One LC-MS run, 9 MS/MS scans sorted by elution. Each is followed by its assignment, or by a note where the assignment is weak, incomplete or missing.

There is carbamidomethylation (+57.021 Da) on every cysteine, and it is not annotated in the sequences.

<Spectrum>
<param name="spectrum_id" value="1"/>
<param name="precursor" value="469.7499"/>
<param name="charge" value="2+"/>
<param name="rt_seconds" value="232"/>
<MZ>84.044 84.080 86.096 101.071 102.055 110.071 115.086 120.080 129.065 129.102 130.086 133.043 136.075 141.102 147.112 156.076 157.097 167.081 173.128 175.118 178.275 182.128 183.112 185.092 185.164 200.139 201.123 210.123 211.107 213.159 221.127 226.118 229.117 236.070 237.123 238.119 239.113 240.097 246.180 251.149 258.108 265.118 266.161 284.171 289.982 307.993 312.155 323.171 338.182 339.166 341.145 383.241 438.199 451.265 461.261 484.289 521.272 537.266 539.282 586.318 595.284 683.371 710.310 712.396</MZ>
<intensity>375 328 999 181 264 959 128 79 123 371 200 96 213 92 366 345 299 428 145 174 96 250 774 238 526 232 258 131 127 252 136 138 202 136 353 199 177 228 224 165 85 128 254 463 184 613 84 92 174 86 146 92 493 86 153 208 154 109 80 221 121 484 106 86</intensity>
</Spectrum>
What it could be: {"PSAPPQDVK": 0.99}
Annotated peaks: 147.112 [y1] | 246.180 [y2] | 586.318 [y5] | 683.371 [y6] | 185.092 [b2] | 129.102 [y1-H2O] | 130.086 [y1-NH3] | 167.081 [b2-H2O] | 238.119 [b3-H2O] | 157.097 [a2] | 84.044 [immonium Q-NH3] | 84.080 [immonium K-NH3] | 101.071 [immonium Q]

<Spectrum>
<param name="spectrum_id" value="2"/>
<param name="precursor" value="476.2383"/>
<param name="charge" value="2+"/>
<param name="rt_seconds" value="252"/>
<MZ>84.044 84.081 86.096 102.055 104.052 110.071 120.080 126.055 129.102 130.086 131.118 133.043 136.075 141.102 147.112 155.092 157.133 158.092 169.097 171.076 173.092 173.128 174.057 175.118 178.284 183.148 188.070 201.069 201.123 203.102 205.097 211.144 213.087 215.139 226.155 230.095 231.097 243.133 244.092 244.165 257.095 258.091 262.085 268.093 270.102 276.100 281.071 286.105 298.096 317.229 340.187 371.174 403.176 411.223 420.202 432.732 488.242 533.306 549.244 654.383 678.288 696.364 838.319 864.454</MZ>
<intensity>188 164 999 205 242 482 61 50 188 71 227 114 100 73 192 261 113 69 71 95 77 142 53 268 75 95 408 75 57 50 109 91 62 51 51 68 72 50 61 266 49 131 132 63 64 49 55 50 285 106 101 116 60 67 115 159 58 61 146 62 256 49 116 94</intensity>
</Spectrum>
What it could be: {"HCPLEAPK": 0.30, "another sequence or form": 0.70}
Annotated peaks: 147.112 [y1] | 244.165 [y2] | 654.383 [y6] | 298.096 [b2] | 129.102 [y1-H2O] | 130.086 [y1-NH3] | 226.155 [y2-H2O] | 270.102 [a2] | 340.187 [internal PLE] | 371.174 [internal CPL] | 411.223 [internal PLEA] | 84.044 [immonium E-H2O] | 84.081 [immonium K-NH3] | 86.096 [immonium L/I] | 102.055 [immonium E] | 110.071 [immonium H] | 133.043 [immonium C(cam)]

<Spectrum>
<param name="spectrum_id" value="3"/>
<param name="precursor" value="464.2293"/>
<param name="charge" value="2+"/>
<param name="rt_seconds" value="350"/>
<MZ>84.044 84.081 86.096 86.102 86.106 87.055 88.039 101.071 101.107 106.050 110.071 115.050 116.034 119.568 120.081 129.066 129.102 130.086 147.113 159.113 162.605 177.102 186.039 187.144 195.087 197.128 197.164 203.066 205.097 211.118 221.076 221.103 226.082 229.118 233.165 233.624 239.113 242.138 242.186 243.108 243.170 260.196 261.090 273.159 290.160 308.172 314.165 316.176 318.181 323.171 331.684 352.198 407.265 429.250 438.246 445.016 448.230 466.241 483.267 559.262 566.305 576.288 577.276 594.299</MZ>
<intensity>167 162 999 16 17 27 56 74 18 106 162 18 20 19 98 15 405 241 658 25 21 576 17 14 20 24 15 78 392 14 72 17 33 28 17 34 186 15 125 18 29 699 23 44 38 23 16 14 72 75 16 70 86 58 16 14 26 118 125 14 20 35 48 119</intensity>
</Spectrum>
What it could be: {"HTLNQIDS": 0.99}
Annotated peaks: 106.050 [y1] | 221.076 [y2] | 239.113 [b2] | 352.198 [b3] | 466.241 [b4] | 233.624 [b4^2] | 594.299 [b5] | 88.039 [y1-H2O] | 203.066 [y2-H2O] | 221.103 [b2-H2O] | 448.230 [b4-H2O] | 576.288 [b5-H2O] | 577.276 [b5-NH3] | 211.118 [a2] | 438.246 [a4] | 566.305 [a5] | 84.044 [immonium Q-NH3] | 86.096 [immonium L/I] | 87.055 [immonium N] | 101.071 [immonium Q] | 110.071 [immonium H]

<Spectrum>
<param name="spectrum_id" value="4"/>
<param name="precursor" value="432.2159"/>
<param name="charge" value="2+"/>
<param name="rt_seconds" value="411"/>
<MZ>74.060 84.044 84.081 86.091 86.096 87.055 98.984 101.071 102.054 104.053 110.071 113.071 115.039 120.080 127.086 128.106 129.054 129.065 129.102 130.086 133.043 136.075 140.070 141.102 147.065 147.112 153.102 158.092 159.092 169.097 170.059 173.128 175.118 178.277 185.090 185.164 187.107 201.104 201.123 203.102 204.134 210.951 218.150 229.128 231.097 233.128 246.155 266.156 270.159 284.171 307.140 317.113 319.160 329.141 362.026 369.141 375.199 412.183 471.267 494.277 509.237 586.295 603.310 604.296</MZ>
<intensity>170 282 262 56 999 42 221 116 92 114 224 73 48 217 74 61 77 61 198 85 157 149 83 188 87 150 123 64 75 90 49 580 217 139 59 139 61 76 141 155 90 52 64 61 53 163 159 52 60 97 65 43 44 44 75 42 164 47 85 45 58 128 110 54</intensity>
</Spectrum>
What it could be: {"PYIDEAR": 0.55, "another sequence or form": 0.45}
Annotated peaks: 175.118 [y1] | 246.155 [y2] | 375.199 [y3] | 603.310 [y5] | 158.092 [y1-NH3] | 229.128 [y2-NH3] | 586.295 [y5-NH3] | 233.128 [a2] | 84.044 [immonium E-H2O] | 86.096 [immonium L/I] | 102.054 [immonium E] | 136.075 [immonium Y]

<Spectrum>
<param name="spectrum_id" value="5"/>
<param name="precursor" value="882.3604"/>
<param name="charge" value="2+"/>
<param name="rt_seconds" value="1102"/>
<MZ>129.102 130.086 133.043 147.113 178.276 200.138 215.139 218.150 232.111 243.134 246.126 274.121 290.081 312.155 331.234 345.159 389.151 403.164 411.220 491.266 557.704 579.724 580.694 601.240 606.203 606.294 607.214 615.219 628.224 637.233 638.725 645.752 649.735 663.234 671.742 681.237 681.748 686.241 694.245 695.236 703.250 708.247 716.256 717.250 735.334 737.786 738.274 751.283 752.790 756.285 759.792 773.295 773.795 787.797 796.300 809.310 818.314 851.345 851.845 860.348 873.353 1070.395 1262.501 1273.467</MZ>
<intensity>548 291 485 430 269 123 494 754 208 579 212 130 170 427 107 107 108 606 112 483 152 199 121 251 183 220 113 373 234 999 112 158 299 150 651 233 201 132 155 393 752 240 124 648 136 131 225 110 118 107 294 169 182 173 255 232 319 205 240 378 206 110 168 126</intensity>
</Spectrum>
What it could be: {"IECVSAETTEDCIAK and a calcium ion in place of two protons (+37.947 Da), position not fixed by the fragments": 0.90}
Annotated peaks: 147.113 [y1] | 218.150 [y2] | 331.234 [y3] | 491.266 [y4] | 606.294 [y5] | 773.295 [y6] | 1262.501 [y11] | 243.134 [b2] | 403.164 [b3] | 1273.467 [b11] | 129.102 [y1-H2O] | 130.086 [y1-NH3] | 200.138 [y2-H2O] | 579.724 [y10-NH3^2] | 752.790 [y13-NH3^2] | 215.139 [a2] | 873.353 [p-H2O^2] | 345.159 [internal CIA] | 389.151 [internal ECV] | 133.043 [immonium C(cam)]

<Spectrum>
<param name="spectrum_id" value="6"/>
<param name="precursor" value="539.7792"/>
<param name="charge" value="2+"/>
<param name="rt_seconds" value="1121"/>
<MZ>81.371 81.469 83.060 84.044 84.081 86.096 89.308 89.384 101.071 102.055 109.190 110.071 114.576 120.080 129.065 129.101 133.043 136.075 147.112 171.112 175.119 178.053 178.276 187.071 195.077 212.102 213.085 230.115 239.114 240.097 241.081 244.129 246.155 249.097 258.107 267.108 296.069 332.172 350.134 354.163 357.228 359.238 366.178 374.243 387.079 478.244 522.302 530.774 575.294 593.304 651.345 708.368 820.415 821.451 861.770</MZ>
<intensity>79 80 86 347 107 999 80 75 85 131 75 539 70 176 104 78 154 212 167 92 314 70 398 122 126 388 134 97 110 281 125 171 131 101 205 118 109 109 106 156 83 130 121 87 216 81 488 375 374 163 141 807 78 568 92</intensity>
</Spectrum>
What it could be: {"QELGEYLAR": 0.99}
Annotated peaks: 175.119 [y1] | 246.155 [y2] | 359.238 [y3] | 522.302 [y4] | 651.345 [y5] | 708.368 [y6] | 821.451 [y7] | 258.107 [b2] | 240.097 [b2-H2O] | 241.081 [b2-NH3] | 354.163 [b3-NH3] | 101.071 [a1] | 230.115 [a2] | 530.774 [p-H2O^2] | 171.112 [internal LG] | 187.071 [internal GE] | 350.134 [internal GEY] | 84.044 [immonium E-H2O] | 86.096 [immonium L/I] | 102.055 [immonium E] | 136.075 [immonium Y]

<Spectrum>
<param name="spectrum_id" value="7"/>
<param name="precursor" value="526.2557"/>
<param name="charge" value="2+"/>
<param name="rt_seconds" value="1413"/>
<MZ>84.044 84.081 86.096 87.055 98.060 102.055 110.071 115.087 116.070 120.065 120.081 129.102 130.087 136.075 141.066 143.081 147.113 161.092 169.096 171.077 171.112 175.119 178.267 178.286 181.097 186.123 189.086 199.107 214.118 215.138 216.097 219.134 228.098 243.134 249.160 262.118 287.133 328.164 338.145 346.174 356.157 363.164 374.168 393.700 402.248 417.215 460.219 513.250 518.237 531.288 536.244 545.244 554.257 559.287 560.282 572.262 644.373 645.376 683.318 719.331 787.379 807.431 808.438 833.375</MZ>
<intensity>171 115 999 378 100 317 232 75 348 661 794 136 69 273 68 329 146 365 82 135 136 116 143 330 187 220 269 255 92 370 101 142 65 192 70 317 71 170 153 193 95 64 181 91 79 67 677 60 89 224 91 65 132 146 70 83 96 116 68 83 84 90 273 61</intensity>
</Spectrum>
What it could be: {"STGGAPTFNVT": 0.99}
Annotated peaks: 120.065 [y1] | 219.134 [y2] | 189.086 [b2] | 374.168 [b5] | 572.262 [b7] | 719.331 [b8] | 833.375 [b9] | 102.055 [y1-H2O] | 171.077 [b2-H2O] | 228.098 [b3-H2O] | 356.157 [b5-H2O] | 554.257 [b7-H2O] | 161.092 [a2] | 346.174 [a5] | 216.097 [internal TGG] | 287.133 [internal TGGA] | 363.164 [internal TFN] | 417.215 [internal APTF] | 460.219 [internal PTFN] | 559.287 [internal PTFNV] | 87.055 [immonium N] | 120.081 [immonium F]

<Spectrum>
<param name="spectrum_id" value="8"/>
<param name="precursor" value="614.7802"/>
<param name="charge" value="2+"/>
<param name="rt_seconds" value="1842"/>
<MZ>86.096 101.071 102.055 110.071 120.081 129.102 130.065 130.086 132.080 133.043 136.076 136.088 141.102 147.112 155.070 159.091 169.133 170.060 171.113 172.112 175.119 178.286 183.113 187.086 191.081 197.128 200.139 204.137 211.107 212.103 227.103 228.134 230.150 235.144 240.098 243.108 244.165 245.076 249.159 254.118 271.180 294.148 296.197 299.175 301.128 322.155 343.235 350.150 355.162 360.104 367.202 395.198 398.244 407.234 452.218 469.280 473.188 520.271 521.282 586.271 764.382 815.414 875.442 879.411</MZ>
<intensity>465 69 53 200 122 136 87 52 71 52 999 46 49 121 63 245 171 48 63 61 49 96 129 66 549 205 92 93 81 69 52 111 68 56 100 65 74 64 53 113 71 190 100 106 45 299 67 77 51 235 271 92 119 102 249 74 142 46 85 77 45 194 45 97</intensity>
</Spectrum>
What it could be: {"YWDEDLLM[Oxidation]K": 0.75, "another sequence or form": 0.25}
Annotated peaks: 147.112 [y1] | 294.148 [y2] | 407.234 [y3] | 764.382 [y6] | 879.411 [y7] | 350.150 [b2] | 129.102 [y1-H2O] | 130.086 [y1-NH3] | 230.150 [y2-CH4SO] | 343.235 [y3-CH4SO] | 815.414 [y7-CH4SO] | 322.155 [a2] | 360.104 [internal DED] | 473.188 [internal DEDL] | 86.096 [immonium L/I] | 102.055 [immonium E] | 136.076 [immonium Y] | 159.091 [immonium W]

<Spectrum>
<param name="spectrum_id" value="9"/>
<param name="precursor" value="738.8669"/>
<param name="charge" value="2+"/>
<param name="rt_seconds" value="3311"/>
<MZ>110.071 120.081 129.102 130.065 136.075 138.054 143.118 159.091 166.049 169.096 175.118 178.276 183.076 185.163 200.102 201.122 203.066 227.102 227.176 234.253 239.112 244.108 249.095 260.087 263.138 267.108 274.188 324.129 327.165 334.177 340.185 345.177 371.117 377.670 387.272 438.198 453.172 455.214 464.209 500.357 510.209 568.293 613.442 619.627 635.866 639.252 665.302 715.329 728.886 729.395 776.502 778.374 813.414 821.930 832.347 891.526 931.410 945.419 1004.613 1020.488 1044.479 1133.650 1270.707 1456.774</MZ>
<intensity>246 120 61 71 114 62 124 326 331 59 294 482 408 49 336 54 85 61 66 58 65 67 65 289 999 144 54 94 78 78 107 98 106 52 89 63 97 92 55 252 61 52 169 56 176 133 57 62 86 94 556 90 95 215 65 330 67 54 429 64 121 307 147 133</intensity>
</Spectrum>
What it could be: {"IPELDM[Oxidation]TEVVAPF": 0.99}
Annotated peaks: 263.138 [y2] | 334.177 [y3] | 340.185 [b3] | 568.293 [b5] | 715.329 [b6] | 945.419 [b8] | 1044.479 [b9] | 120.081 [immonium F]

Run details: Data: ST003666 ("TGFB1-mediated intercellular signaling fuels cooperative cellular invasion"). The sample comes from Homo sapiens. Conditioned media from leader and follower cultures; label-free LC-MS/MS proteomics on Orbitrap Fusion Lumos, searched against human UniProtKB/Swiss-Prot. Recorded for this sample: material: conditioned medium; strain: leader subpopulation. Peptides were generated by digestion with trypsin. Fragmentation was carried out by HCD, with Thermo Orbitrap Fusion Lumos Tribrid as the instrument.